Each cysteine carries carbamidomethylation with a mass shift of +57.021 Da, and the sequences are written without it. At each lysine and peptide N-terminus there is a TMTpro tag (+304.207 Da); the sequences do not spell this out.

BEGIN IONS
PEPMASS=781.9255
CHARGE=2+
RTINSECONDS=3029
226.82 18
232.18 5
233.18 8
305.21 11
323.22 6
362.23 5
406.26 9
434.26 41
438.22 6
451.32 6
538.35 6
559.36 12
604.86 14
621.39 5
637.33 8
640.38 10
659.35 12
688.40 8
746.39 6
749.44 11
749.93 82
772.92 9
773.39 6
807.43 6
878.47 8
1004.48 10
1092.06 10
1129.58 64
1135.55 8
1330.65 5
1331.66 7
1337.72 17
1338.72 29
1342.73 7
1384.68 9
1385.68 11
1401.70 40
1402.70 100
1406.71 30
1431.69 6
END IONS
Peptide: GMGSLGAM[Oxidation]SK - 0.90
Monoisotopic mass: 1561.8453 Da; Mass error: -5.7 ppm; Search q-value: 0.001; Protein match: Inosine-5'-monophosphate dehydrogenase (guaB, Q6MLD1); Organism: Bdellovibrio bacteriovorus; Neutral mass: 1561.836 Da; Residues whose order the peaks leave open: M2-S4, L5-G6
Interpreted peaks:
m/z 305.21: intact tag
m/z 362.23: b1+
m/z 451.32: y1+
m/z 538.35: y2+
m/z 621.39: y3-CH4SO+
m/z 637.33: b4+
m/z 749.44: y5-CH4SO+
m/z 749.93: precursor-CH4SO++
m/z 772.92: precursor-H2O++
m/z 807.43: b6+
m/z 878.47: b7+

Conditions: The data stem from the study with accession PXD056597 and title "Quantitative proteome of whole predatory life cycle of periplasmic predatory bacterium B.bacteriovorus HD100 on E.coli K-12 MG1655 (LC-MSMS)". Species: Bdellovibrio bacteriovorus HD100. The sample: strain: HD100 and K-12 MG1655; material: cell pellet; genotype: wild type; medium: Ca/HEPES buffer. Proteins were subjected to digestion with trypsin. Which instrument? Orbitrap Fusion Lumos.